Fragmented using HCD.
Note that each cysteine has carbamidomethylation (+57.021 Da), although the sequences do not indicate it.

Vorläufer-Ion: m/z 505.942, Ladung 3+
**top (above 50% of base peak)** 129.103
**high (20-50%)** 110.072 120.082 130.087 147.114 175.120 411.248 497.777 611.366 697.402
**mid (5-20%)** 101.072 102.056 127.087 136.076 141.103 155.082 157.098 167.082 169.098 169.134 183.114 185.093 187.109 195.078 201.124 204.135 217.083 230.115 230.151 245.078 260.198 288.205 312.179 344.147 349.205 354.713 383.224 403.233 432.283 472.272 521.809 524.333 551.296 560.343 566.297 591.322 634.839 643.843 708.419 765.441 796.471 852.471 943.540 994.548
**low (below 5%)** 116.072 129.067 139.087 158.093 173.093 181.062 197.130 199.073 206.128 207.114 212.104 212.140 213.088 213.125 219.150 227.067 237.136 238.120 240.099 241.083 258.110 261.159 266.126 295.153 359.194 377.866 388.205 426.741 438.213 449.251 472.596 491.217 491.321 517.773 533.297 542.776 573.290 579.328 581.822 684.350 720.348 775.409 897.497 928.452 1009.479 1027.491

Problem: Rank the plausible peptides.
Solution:
  TKEDVFVHQTAIK | 99%

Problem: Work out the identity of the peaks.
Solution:
101.072: Imm-Q
102.056: Imm-E
110.072: Imm-H
120.082: Imm-F
129.103: y1-H2O
130.087: y1-NH3
147.114: y1
212.140: b2-H2O
213.125: b2-NH3
230.151: b2
260.198: y2
344.147: internal-EDV
349.205: y6(2+)
359.194: b3
432.283: y4
438.213: internal-HQTA
472.272: y8(2+)
491.217: internal-EDVF
521.809: y9(2+)
542.776: b9(2+)
560.343: y5
573.290: b5
579.328: y10(2+)
634.839: y11-H2O(2+)
643.843: y11(2+)
697.402: y6
796.471: y7
943.540: y8

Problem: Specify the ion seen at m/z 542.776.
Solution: The annotation at m/z 542.776 is b9(2+), which stands for the first 9 residues (TKEDVFVHQ), charge 2+.